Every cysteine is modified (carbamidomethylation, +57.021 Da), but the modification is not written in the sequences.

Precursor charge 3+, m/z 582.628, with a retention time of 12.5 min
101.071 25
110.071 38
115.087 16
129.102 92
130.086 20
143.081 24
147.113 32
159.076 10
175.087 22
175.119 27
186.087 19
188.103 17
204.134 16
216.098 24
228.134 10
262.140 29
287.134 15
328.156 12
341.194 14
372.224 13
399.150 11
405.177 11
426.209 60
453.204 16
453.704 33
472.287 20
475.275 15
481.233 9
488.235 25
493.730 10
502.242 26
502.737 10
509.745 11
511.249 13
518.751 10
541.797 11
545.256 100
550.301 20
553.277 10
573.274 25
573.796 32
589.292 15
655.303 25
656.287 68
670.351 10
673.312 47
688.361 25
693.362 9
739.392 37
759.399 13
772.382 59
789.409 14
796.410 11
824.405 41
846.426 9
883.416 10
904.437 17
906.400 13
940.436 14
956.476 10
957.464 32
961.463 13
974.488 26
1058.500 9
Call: NTSKGTVTGQVQGPEDK (confident, 99%)
Modifications: none
Chemical formula: C71H120N22O29
Theoretical neutral mass: 1744.8592 Da
Explained intensity: 55%
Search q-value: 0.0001
Source protein: Acylphosphatase-2 (ACYP2, P14621)
Position in protein: 42-58
Organism: Homo sapiens
Order not shown by the fragments: N1-T2, S3-T6, P14-E15
Explained peaks:
mz,ion
147.113,y1
262.140,y2
488.235,y4
545.256,y5
673.312,y6
772.382,y7
957.464,y9
1058.500,y10
216.098,b2
589.292,b6
688.361,b7
789.409,b8
846.426,b9
974.488,b10
129.102,y1-H2O
130.086,y1-NH3
655.303,y6-H2O
656.287,y6-NH3
328.156,y6-H2O^2
883.416,y8-NH3
940.436,y9-NH3
670.351,b7-H2O
956.476,b10-H2O
188.103,a2
159.076,internal-GT
186.087,internal-GQ
228.134,internal-QV
287.134,internal-TGQ
399.150,internal-GPED
101.071,immonium Q

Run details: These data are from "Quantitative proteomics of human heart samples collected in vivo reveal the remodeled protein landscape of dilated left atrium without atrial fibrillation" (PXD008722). The biological material was derived from Homo sapiens. Conditions of this sample: material: right atrium biopsy; clinical group: mitral valve regurgitation; fraction: 10. Proteolysis: trypsin. Spectra were recorded on Q Exactive using HCD fragmentation.